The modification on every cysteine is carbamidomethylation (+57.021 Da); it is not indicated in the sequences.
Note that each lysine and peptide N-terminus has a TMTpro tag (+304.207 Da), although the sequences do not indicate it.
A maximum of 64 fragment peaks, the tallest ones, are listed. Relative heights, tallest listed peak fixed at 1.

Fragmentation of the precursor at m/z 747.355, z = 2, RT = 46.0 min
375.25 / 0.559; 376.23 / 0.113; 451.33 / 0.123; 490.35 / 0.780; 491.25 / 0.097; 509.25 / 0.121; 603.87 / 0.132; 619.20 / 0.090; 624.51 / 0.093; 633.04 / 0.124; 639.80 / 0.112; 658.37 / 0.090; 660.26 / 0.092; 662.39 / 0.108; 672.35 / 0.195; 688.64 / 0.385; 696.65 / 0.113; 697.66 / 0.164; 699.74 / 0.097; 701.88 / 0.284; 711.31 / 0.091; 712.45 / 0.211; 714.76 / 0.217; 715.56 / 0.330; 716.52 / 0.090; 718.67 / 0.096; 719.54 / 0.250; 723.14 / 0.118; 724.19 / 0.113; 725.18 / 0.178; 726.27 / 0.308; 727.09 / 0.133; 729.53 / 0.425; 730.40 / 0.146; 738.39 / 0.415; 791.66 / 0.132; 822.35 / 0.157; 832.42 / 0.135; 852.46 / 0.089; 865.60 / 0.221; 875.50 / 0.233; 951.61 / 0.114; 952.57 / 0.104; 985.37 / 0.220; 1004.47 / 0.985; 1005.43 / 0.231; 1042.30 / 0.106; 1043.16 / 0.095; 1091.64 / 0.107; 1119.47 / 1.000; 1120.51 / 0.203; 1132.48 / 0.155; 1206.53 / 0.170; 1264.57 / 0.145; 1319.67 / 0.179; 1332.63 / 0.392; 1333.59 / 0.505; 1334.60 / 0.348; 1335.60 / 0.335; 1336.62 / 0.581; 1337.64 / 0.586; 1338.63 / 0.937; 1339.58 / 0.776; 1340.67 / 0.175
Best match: GFYCGDDSIR
Confidence: 99%
Mods: only the fixed ones
Bonds covered: 8 of 9
Protein match: Phospholipid phosphatase 2 (PLPP2, O43688)
Residues: 35-44
Organism: Homo sapiens
Residues the ladder does not order: G5-D6
Ions assigned: 1119.47 (b7) | 1004.47 (b6) | 490.35 (y4) | 375.25 (y3) | 738.39 (p-18(2+)) | 1005.43 (b6 M+1) | 985.37 (y8) | 1120.51 (b7 M+1) | 672.35 (b3) | 1319.67 (b9) | 1206.53 (b8) | 822.35 (y7) | 1132.48 (y9) | 832.42 (b4) | 509.25 (b2) | 376.23 (y3 M+1) | 662.39 (y6)

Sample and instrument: Origin (species): Homo sapiens. The sample: material: retina (macular punch inferior to fovea); mixed in multiplex: post-mortem interval 12 h and 18 h, 7 donors; fraction: high pH fraction 21% acetonitrile. The enzyme used for digestion was trypsin. Measured on Orbitrap Eclipse (CID). Fragment m/z values are accurate only to about 0.5.